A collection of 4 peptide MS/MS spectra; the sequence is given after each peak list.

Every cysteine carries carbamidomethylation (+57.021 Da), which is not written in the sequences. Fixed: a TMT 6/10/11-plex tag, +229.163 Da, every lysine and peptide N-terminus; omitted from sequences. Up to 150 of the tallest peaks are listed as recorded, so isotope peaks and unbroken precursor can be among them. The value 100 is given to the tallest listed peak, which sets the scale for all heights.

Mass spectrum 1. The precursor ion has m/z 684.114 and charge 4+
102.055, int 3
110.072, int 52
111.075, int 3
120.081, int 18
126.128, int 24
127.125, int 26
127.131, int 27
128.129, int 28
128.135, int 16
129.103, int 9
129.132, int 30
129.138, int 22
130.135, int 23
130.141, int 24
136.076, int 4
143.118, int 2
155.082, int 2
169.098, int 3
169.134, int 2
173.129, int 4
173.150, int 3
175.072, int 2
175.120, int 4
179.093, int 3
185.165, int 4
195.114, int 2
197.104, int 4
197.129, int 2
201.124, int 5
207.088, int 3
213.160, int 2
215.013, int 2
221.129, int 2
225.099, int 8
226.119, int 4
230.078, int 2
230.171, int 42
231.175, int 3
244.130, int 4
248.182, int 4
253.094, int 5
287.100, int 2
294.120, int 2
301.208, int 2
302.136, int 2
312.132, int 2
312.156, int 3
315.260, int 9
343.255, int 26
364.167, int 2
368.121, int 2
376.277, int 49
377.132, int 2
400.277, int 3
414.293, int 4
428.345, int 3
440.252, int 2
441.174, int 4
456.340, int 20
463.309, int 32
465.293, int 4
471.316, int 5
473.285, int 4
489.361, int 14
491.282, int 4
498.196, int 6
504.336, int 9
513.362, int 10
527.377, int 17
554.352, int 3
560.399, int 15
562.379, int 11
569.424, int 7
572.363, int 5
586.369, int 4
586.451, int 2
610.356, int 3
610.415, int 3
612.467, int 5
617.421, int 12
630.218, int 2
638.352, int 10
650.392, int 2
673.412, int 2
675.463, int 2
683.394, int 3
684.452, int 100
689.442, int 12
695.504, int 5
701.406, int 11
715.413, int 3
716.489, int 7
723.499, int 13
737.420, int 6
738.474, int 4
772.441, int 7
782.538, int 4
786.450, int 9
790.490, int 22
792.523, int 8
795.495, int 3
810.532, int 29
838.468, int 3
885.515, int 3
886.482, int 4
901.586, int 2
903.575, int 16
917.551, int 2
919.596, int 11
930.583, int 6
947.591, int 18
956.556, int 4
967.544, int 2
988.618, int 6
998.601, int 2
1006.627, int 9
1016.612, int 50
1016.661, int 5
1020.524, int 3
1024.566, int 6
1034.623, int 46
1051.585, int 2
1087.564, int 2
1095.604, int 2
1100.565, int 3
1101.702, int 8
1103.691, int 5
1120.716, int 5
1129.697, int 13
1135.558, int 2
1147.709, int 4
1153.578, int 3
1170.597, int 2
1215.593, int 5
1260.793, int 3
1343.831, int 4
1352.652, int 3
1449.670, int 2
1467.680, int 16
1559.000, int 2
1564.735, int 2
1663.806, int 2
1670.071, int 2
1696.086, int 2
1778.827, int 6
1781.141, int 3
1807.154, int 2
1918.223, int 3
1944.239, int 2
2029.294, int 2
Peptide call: AVATEANNSTFFSISSSDLVSK
Confidence in the match: probable, 90%
Other possibilities: -
Ion assignments:
ion	m/z
imm. E	102.055
imm. F	120.081
reporter ion	126.128
reporter ion	127.125
reporter ion	127.131
reporter ion	128.129
reporter ion	128.135
reporter ion	129.132
reporter ion	129.138
reporter ion	130.135
reporter ion	130.141
whole tag	230.171
whole tag 13C	231.175
b1	301.208
y1	376.277
b2	400.277
y2	463.309
b3	471.316
b4-H2O	554.352
y3	562.379
b4	572.363
a5	673.412
y4	675.463
b5	701.406
b6	772.441
y5	790.490
b7	886.482
y8	1051.585
b9	1087.564
b10-H2O	1170.597

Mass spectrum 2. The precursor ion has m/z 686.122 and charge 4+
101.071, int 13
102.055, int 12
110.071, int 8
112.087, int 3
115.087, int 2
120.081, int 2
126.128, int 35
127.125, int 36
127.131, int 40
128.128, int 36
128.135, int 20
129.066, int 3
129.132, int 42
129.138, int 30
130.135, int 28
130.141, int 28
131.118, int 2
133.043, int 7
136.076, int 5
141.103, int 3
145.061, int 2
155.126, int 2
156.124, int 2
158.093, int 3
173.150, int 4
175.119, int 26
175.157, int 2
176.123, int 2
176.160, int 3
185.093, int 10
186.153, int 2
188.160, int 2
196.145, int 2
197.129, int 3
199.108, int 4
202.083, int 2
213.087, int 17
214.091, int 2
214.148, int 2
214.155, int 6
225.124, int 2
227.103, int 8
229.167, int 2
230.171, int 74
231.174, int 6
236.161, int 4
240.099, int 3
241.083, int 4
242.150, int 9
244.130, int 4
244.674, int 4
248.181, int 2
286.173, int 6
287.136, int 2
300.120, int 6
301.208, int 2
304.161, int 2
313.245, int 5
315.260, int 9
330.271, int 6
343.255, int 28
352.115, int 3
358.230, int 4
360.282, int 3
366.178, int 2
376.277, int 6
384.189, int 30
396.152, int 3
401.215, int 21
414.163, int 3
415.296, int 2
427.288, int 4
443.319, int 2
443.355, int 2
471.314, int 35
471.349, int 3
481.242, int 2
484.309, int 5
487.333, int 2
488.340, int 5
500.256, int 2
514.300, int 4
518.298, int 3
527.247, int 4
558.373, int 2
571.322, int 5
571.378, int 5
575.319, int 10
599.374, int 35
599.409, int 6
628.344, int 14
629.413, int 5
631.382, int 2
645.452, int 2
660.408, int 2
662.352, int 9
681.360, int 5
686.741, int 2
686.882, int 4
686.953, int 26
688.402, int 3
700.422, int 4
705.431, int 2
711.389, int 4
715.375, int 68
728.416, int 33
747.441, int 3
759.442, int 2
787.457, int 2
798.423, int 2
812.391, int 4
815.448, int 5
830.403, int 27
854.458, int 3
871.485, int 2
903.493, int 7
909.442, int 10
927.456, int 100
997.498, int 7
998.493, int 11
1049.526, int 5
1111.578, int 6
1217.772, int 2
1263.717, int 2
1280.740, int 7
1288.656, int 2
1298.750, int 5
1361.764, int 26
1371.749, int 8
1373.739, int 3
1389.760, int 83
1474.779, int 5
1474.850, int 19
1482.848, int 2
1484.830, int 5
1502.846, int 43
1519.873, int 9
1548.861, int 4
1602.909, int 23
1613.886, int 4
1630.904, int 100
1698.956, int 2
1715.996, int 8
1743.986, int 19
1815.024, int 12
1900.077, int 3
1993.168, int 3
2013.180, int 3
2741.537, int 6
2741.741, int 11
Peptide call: IQQESGCKIQIAPDSGGLPER
Confidence in the match: secure, 99%
Other possibilities: -
Ion assignments:
ion	m/z
imm. Q	101.071
imm. E	102.055
imm. R-NH3	112.087
reporter ion	126.128
reporter ion	127.125
reporter ion	127.131
reporter ion	128.128
reporter ion	128.135
reporter ion	129.132
reporter ion	129.138
reporter ion	130.135
reporter ion	130.141
imm. C(cam)	133.043
SG internal	145.061
y1-NH3	158.093
y1	175.119
y1 13C	176.123
PD-CO internal	185.093
PE-CO internal	199.108
SGG internal	202.083
PD internal	213.087
PD internal 13C	214.091
IQ-CO internal	214.155
PE internal	227.103
whole tag	230.171
whole tag 13C	231.174
IQ internal	242.150
y2-NH3	287.136
PDS internal	300.120
y2	304.161
a1	315.260
b1	343.255
y3-NH3	384.189
y3	401.215
PDSGG internal	414.163
a2	443.319
KI-CO internal	443.355
b2	471.314
KI internal	471.349
y4	514.300
CK internal	518.298
PDSGGL internal	527.247
y5	571.322
a3	571.378
GCK internal	575.319
b3	599.374
KIQ internal	599.409
y6	628.344
CKI internal	631.382
SGCK internal	662.352
GCKI internal	688.402
a4	700.422
b4-NH3	711.389
y7	715.375
b4	728.416
CKIQ internal	759.442
a5	787.457
b5-NH3	798.423
y8-H2O	812.391
b5	815.448
y8	830.403
b6-H2O	854.458
y9-H2O	909.442
y9	927.456
y10	998.493
y11	1111.578
a8	1361.764
b8-H2O	1371.749
b8	1389.760
a9	1474.850
b9-H2O	1484.830
b9	1502.846
a10	1602.909
b10-NH3	1613.886
b10	1630.904
a11	1715.996
b11	1743.986
b12	1815.024

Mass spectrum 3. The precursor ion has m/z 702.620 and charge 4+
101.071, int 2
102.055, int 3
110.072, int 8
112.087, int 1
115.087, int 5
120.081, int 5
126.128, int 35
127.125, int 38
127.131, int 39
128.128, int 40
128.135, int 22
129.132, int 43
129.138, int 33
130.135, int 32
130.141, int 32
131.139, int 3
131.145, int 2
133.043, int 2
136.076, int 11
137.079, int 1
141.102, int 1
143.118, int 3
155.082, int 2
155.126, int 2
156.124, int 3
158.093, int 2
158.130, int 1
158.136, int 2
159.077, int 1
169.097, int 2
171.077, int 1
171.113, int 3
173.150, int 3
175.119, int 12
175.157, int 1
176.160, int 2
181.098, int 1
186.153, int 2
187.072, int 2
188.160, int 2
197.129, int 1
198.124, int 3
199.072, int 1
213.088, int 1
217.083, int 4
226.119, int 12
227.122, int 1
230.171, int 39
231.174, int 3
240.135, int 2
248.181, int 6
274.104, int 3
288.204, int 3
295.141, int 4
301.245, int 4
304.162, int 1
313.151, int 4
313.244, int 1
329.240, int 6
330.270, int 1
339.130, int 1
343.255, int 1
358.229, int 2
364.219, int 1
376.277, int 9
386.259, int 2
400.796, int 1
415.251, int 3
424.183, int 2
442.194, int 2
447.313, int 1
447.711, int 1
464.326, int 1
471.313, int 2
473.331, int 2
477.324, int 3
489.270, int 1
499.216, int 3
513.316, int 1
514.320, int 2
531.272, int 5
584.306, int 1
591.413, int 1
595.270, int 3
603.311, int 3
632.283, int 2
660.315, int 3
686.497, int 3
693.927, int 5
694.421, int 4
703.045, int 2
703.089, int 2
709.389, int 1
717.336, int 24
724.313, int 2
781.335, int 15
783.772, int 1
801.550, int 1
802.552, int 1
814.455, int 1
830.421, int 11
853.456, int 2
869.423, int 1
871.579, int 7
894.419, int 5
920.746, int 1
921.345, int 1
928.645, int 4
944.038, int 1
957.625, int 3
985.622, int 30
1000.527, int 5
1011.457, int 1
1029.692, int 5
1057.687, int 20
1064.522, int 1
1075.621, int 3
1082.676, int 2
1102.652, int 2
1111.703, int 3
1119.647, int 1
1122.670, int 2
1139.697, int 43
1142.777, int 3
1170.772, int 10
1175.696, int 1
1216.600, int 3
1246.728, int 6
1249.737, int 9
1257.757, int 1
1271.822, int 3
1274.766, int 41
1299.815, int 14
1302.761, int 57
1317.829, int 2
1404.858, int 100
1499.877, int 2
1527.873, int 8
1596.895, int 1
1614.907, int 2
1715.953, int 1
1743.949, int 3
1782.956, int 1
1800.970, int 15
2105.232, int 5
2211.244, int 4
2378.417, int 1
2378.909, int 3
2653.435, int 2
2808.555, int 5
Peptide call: GQVKNPGYPQSEGLLGECM(ox)IR
Confidence in the match: secure, 99%
Other possibilities: -
Ion assignments:
ion	m/z
imm. Q	101.071
imm. E	102.055
imm. R-NH3	112.087
reporter ion	126.128
reporter ion	127.125
reporter ion	127.131
reporter ion	128.128
reporter ion	128.135
reporter ion	129.132
reporter ion	129.138
reporter ion	130.135
reporter ion	130.141
reporter ion	131.139
reporter ion	131.145
imm. C(cam)	133.043
imm. Y	136.076
imm. Y 13C	137.079
y1-NH3	158.093
y1	175.119
whole tag	230.171
whole tag 13C	231.174
SEG internal	274.104
y2	288.204
PQS-H2O internal	295.141
PQS internal	313.151
b2	415.251
PQSE internal	442.194
y7(2+)	447.711
PQSEG internal	499.216
b3	514.320
y4-CH4SO	531.272
y4	595.270
y5-CH4SO	660.315
y6-CH4SO	717.336
y5	724.313
y6	781.335
y7-CH4SO	830.421
b4	871.579
y7	894.419
a5	957.625
b5	985.622
y9-CH4SO	1000.527
y9	1064.522
b6	1082.676
a7	1111.703
b7-NH3	1122.670
b7	1139.697
y11-CH4SO	1216.600
a8	1274.766
b8	1302.761
a10	1499.877
b10	1527.873
b11-H2O	1596.895
b11	1614.907
a12	1715.953
b12	1743.949
b13-H2O	1782.956
b13	1800.970

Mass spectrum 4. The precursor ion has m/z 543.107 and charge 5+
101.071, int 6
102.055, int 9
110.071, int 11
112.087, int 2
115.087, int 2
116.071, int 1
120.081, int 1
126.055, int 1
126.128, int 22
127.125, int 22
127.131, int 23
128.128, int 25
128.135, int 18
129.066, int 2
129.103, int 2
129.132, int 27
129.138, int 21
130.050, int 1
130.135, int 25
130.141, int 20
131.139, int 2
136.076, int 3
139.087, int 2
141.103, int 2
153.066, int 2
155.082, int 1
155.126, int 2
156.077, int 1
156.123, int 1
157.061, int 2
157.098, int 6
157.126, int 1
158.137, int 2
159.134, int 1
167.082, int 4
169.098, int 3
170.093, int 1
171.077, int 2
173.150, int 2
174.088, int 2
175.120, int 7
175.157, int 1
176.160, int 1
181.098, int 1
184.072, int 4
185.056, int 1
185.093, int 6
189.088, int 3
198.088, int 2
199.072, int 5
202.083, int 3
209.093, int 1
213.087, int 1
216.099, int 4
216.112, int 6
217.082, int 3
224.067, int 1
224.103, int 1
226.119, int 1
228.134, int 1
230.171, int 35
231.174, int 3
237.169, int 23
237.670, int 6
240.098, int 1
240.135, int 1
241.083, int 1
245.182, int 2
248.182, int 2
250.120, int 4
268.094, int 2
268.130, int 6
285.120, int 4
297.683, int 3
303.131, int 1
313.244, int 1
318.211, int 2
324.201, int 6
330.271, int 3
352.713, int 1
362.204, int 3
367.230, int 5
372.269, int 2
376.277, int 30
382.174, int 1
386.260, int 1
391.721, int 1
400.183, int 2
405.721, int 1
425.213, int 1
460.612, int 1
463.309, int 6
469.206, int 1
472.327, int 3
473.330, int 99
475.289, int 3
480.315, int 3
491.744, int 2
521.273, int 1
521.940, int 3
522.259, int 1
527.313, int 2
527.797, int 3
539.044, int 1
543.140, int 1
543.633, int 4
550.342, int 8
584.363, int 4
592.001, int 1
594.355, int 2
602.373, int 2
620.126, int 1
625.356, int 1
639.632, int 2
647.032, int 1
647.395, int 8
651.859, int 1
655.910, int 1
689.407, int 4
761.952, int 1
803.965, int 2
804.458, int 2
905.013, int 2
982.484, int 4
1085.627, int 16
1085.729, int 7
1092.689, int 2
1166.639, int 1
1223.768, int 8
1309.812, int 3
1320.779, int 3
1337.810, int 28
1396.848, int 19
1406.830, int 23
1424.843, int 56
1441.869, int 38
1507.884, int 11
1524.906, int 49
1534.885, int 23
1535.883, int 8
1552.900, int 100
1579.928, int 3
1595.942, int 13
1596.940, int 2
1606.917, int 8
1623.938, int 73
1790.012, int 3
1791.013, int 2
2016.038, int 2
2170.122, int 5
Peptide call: RKPPTANNSQAPSTNSEPK
Confidence in the match: secure, 99%
Other possibilities: -
Ion assignments:
ion	m/z
imm. Q	101.071
imm. E	102.055
imm. R-NH3	112.087
reporter ion	126.128
reporter ion	127.125
reporter ion	127.131
reporter ion	128.128
reporter ion	128.135
reporter ion	129.132
reporter ion	129.138
reporter ion	130.135
reporter ion	130.141
reporter ion	131.139
AP-CO internal	141.103
PS-CO internal	157.098
PS-H2O internal	167.082
AP internal	169.098
ST-H2O internal	171.077
NS-CO internal	174.088
NS-H2O internal	184.072
PS internal	185.093
ST internal	189.088
SQ-H2O internal	198.088
SE-H2O internal	199.072
NS internal	202.083
SQ internal	216.099
SE internal	217.082
whole tag	230.171
whole tag 13C	231.174
y2(2+)	237.169
y2(2+) 13C	237.670
STN-H2O internal	285.120
STN internal	303.131
b2(2+)	372.269
y1	376.277
PSTN internal	400.183
y2	473.330
y3-H2O	584.363
y3	602.373
y4	689.407
b11-NH3(2+)	803.965
b6-NH3	1092.689
b7	1223.768
a8	1309.812
b8-NH3	1320.779
b8	1337.810
a9	1396.848
b9-H2O	1406.830
b9	1424.843
a10	1524.906
b10-H2O	1534.885
b10-H2O 13C	1535.883
b10	1552.900
a11	1595.942
a11 13C	1596.940
b11-NH3	1606.917
b11	1623.938
b13-H2O	1790.012
b13-H2O 13C	1791.013

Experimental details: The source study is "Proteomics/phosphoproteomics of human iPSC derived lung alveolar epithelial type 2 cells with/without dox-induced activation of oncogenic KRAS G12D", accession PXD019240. The sample is from Homo sapiens. Enzyme: trypsin. The experiment used Q Exactive HF-X as its mass spectrometer. Where isotope peaks gave a fragment's charge, it was converted to its singly charged m/z.